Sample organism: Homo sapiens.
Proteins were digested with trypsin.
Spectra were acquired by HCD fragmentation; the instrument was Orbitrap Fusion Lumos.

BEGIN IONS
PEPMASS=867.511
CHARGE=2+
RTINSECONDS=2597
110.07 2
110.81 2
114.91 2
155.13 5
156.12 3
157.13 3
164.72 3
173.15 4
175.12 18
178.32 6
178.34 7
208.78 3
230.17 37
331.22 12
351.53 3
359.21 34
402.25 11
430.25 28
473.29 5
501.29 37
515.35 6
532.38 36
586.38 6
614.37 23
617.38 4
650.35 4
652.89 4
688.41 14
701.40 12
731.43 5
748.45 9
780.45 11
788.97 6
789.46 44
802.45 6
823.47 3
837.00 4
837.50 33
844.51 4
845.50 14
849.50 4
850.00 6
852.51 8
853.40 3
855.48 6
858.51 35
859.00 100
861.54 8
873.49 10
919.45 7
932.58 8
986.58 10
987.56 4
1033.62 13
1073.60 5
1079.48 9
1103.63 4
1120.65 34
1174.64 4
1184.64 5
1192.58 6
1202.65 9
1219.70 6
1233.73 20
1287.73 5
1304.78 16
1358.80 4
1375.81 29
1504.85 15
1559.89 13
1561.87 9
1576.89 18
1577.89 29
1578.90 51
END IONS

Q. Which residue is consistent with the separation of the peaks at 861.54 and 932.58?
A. Between the peaks lies a gap of 71.04, matching alanine (A), for which the residue mass is 71.04.

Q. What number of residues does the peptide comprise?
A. A total of 12 residues.

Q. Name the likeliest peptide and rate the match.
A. [+229.1629]-EAALSTALSEK[+229.1629]R
Chance of being right: 0.99

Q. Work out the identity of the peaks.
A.
y1	175.12
cleaved tag	230.17
a1	331.22
b1	359.21
a2	402.25
b2	430.25
a3	473.29
b3	501.29
y2-NH3	515.35
y2	532.38
a4	586.38
b4	614.37
y9++	617.38
y10++	652.89
y11++	688.41
b5	701.40
y4-NH3	731.43
y4	748.45
b11++	780.45
b6	802.45
y5-NH3	844.51
a7	845.50
b7-H2O	855.48
p-H2O++	858.51
p-NH3++	859.00
y5	861.54
b7	873.49
y6	932.58
b8	986.58
y7	1033.62
b9	1073.60
y8-NH3	1103.63
y8	1120.65
b10-H2O	1184.64
b10	1202.65
y9	1233.73
y10-NH3	1287.73
y10	1304.78
y11-NH3	1358.80
y11	1375.81
b11	1559.89

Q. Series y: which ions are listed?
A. y1, y2, y4, y5, y6, y7, y8, y9, y10 and y11.